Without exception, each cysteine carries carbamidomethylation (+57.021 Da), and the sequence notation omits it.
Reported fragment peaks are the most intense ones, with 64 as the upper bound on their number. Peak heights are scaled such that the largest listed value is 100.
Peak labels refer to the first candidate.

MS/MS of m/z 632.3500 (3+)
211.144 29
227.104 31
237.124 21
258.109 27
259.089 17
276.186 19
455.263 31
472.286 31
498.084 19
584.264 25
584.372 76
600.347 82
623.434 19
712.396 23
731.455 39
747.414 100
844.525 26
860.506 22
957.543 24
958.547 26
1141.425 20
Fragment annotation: 747.41 [y6], 600.35 [y5], 455.26 [y3-NH3], 472.29 [y3], 227.10 [internal EP], 211.14 [internal PL], 258.11 [b2], 958.55 [y8 isotope], 957.54 [y8], 712.40 [b6], 860.51 [y7]
Call: QEILVEPEPLFGAPK(+72.02)R (0.40)
Observed mass: 1894.028 Da

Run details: Taxonomy: Homo sapiens. The digestion used trypsin. Run on Q Exactive HF, fragmented with HCD.